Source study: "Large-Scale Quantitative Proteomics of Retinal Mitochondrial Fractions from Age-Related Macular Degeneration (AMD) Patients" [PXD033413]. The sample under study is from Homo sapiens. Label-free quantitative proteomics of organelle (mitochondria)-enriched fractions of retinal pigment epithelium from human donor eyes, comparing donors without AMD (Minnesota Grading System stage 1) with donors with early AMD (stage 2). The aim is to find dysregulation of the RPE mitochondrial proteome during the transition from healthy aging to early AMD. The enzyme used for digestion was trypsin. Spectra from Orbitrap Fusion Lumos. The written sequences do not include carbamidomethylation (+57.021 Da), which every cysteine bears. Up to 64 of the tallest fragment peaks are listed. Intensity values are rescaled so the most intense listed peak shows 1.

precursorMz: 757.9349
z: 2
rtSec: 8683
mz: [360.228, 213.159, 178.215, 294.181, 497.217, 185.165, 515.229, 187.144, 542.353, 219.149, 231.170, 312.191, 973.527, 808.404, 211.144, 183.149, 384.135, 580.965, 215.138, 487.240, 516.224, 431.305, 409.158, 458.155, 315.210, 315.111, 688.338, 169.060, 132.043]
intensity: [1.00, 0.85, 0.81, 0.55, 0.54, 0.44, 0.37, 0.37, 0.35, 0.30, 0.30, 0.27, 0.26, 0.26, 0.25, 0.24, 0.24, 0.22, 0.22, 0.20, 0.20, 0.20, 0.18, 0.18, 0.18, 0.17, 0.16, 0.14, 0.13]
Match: IVFVPGCSIPLTIV, probability 80%
Neutral mass: 1513.855 Da
Peak identities: y_2 231.17, y_5 542.35, b_2 213.16, b_3 360.23, a_2 185.17, int PLT-H2O 294.18, int PLT 312.19, int PGC 315.11, int PGCSI 515.23